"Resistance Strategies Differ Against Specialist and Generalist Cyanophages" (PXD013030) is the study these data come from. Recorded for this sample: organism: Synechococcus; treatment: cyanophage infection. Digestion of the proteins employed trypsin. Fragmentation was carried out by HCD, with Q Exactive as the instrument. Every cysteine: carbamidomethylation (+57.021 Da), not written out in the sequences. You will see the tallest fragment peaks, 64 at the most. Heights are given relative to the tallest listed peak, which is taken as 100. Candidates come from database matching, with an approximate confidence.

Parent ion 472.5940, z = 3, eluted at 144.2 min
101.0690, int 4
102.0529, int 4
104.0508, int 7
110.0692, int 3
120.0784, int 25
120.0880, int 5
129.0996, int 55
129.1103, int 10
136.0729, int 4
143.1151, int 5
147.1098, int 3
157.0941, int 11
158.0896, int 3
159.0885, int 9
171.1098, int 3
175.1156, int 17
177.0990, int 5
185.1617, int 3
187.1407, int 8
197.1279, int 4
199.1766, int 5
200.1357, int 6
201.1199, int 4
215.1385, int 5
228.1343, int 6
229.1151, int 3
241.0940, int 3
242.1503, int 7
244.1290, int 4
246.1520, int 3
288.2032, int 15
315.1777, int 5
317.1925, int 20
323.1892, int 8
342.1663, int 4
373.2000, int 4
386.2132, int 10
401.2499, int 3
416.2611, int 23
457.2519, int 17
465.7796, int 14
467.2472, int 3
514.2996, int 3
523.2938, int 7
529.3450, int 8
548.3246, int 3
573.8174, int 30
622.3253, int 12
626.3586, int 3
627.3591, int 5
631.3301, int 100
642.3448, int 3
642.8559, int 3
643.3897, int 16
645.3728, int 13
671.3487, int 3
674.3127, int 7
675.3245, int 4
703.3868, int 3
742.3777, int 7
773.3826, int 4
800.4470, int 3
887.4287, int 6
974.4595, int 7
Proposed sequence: MN(+0.98)KADLVNLVAAR (prob. 0.95)
Modifications: deamidation on N2
Theoretical neutral mass: 1414.7602 Da
Error: -0.0 ppm
Share of listed intensity explained: 20%
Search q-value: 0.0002
Fragment matches: 175.1156 [y1]; 246.1520 [y2]; 317.1925 [y3]; 416.2611 [y4]; 529.3450 [y5]; 643.3897 [y6]; 642.8559 [y12++]; 674.3127 [b6]; 773.3826 [b7]; 887.4287 [b8]; 158.0896 [y1-NH3]; 626.3586 [y6-NH3]; 104.0508 [imm(M)]